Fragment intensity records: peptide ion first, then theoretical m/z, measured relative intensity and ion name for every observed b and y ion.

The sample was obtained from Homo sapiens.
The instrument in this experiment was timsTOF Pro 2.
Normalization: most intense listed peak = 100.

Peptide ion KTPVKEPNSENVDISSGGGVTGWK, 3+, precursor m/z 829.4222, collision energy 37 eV
230.150 54 b2
426.271 36 b4
491.261 5 y4
554.366 41 b5
555.793 47 b10 2+
582.288 30 y12 2+
612.815 35 b11 2+
631.822 57 y13 2+
647.351 18 y6
662.349 53 b12 2+
683.409 46 b6
704.373 62 y7
719.862 100 b13 2+
753.365 49 y15 2+
761.394 33 y8
776.404 74 b14 2+
780.461 49 b7
819.920 51 b15 2+
848.426 58 y9
863.436 32 b16 2+
891.947 42 b17 2+
894.504 22 b8
902.429 43 y18 2+
920.458 41 b18 2+
935.458 49 y10
948.969 19 b19 2+
998.503 20 b20 2+
1030.998 31 y20 2+
1048.542 37 y11
1049.027 26 b21 2+
1077.537 34 b22 2+
1080.532 33 y21 2+
1110.579 24 b10
1129.058 63 y22 2+
1163.569 26 y12
1170.577 23 b23 2+
1179.582 27 y23 2+
1262.638 27 y13
1438.717 24 b13

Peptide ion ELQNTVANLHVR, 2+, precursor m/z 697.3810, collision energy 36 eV
274.187 32 y2
371.193 39 b3
411.246 58 y3
485.235 14 b4
524.330 28 y4
586.283 26 b5
638.373 84 y5
685.352 41 b6
709.410 100 y6
808.479 45 y7
870.432 18 b8
909.526 45 y8
1023.569 57 y9
1151.628 27 y10

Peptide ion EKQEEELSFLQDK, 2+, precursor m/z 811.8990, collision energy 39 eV
258.145 70 b2
262.140 100 y2
386.203 73 b3
390.198 76 y3
503.282 28 y4
644.289 48 b5
650.351 62 y5
737.383 56 y6
773.331 50 b6
850.467 73 y7
886.415 54 b7
973.447 54 b8
979.509 87 y8
1108.552 33 y9
1120.516 13 b9
1237.595 23 y10
1361.658 36 b11
1365.653 19 y11
1476.685 38 b12

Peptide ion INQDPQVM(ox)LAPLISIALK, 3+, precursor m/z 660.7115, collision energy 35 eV
260.197 56 y2
331.234 28 y3
356.193 8 b3
427.789 43 y8 2+
444.318 40 y4
463.308 21 y9 2+
471.220 25 b4
531.350 28 y5
568.273 26 b5
644.434 35 y6
696.331 41 b6
755.457 33 y14 2+
757.518 33 y7
795.400 44 b7
854.571 100 y8
877.000 39 y16 2+
925.608 26 y9
942.435 24 b8
1038.692 15 y10
1126.556 9 b10
1185.728 4 y11

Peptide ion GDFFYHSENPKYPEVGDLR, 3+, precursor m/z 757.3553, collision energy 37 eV
288.203 69 y2
587.317 27 y10 2+
644.338 73 y11 2+
661.794 13 b11 2+
688.362 48 y6
767.315 8 b6
785.415 60 y7
902.437 84 y15 2+
948.479 100 y8
983.389 48 b8
1097.432 19 b9